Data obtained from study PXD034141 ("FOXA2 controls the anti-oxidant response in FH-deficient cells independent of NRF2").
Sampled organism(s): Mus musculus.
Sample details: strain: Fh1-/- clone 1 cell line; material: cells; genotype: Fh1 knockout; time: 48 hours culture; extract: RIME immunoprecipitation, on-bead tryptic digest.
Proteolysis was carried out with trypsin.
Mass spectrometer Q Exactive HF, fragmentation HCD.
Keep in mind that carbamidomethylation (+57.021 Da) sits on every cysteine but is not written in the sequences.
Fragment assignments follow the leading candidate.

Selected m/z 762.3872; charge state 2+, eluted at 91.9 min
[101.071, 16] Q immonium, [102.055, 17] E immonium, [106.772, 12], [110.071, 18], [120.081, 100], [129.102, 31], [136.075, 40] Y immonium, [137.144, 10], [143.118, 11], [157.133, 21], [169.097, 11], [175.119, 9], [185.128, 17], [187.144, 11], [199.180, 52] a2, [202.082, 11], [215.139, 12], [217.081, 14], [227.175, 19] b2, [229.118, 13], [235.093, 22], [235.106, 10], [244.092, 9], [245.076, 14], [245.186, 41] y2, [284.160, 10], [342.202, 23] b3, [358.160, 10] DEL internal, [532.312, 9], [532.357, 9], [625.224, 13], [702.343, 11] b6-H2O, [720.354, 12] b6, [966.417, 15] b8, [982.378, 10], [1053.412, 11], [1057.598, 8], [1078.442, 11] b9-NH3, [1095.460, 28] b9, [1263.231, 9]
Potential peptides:
#1 IIDYSQMDELALL, 99%
Monoisotopic mass: 1522.7589 Da
Matched intensity: 40%
Backbone bonds with an ion: 6 of 12
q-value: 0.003
Protein: Protein RRP5 homolog (Pdcd11, Q6NS46)
Location: 421-433
Taxon: Mus musculus
Order taken from the database: Y4-Q6, M7-D8, L10-A11